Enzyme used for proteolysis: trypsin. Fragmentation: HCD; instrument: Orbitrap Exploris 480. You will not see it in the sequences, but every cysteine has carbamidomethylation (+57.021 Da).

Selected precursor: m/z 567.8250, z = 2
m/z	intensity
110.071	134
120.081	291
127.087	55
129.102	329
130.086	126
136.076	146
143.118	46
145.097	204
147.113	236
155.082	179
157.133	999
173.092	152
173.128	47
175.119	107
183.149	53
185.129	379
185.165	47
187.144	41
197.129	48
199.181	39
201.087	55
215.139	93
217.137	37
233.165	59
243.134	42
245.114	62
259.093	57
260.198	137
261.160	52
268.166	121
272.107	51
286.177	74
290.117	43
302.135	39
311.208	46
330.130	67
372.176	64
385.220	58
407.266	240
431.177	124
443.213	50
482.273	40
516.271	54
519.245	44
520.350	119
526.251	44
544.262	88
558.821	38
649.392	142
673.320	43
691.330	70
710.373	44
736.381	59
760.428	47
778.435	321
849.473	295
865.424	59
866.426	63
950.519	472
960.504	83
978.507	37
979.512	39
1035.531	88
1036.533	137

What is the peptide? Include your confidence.
ALTAEEIFLK
Chance of being right: 99%

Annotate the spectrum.
imm. F 120.081 | y1-H2O 129.102 | y1-NH3 130.086 | int TA-CO 145.097 | y1 147.113 | int TA-H2O 155.082 | a2 157.133 | int TA 173.092 | b2 185.129 | int LT-CO 187.144 | int LT-H2O 197.129 | int AE 201.087 | int LT 215.139 | int IF-CO 233.165 | int EI 243.134 | int EE 259.093 | y2 260.198 | int IF 261.160 | b3-H2O 268.166 | b3 286.177 | int TAE 302.135 | int AEE 330.130 | int EEI 372.176 | y3 407.266 | int TAEE 431.177 | int AEEI 443.213 | int EEIF 519.245 | y4 520.350 | p-H2O 2+ 558.821 | y5 649.392 | b7-H2O 710.373 | y6-H2O 760.428 | y6 778.435 | y7 849.473 | y8 950.519